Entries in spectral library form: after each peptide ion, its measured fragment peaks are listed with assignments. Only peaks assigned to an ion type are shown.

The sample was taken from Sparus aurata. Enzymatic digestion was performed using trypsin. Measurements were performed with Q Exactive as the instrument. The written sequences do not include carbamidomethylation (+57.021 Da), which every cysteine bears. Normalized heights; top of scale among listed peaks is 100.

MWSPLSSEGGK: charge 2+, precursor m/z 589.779
[
- 86.097: 100 (immonium L/I)
- 290.130: 63 (a2)
- 861.425: 52 (y9)
- 774.394: 44 (y8)
- 104.053: 40 (immonium M)
- 318.125: 29 (b2)
- 129.102: 25 (y1-H2O)
- 564.259: 24 (y6)
- 147.112: 20 (y1)
- 84.044: 17 (immonium E-H2O)
- 84.081: 16 (immonium K-NH3)
- 159.091: 14 (immonium W)
- 387.700: 11 (y8++)
- 261.154: 9 (y3)
- 677.341: 9 (y7)
]
Confidence: confident